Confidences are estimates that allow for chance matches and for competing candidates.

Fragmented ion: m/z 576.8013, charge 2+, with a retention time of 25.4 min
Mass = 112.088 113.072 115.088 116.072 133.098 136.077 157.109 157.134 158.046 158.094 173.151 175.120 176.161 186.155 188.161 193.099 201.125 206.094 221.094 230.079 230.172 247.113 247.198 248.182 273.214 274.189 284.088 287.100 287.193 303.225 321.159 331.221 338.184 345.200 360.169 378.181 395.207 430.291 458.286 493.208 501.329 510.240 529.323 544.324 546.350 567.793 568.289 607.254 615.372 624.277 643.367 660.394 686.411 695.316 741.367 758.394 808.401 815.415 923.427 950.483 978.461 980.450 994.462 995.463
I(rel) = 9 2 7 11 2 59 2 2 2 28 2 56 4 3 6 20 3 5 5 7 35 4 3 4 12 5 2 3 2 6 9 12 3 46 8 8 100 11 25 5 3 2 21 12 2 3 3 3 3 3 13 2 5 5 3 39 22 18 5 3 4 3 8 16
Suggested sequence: [+229.1629]-DLANDGYR, 0.99
Mods: a TMT 6/10/11-plex tag on the N-terminus
Chemical formula: C46[13C]4H78N13[15N]O17
Cleavages seen: 7 of 7
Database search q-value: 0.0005
Residues whose order the peaks leave open: none
Peaks accounted for: 395.21 y3; 136.08 immonium Y; 175.12 y1; 345.20 b1; 758.39 b5; 230.17 whole tag; 158.09 y1-NH3; 458.29 b2; 808.40 y7; 529.32 b3; 193.10 int(GY-CO); 815.42 b6; 643.37 b4; 430.29 a2; 321.16 y2-NH3; 112.09 immonium R-NH3; 378.18 y3-NH3; 230.08 int(ND); 221.09 int(GY); 493.21 y4-NH3; 695.32 y6; 607.25 y5-NH3; 287.10 int(NDG); 615.37 a4; 568.29 p-NH3++; 741.37 b5-NH3; 338.18 y2; 501.33 a3; 567.79 p-H2O++; 624.28 y5; 157.11 y1-H2O; 510.24 y4

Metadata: A single TMT-labelled proteomics run of an Erwinia sample, apparently testing acquisition settings (Top10 HCD, isolation width 2, stepped collision energy 45, 60 min gradient). The digesting enzyme was trypsin. The fragments were produced by HCD.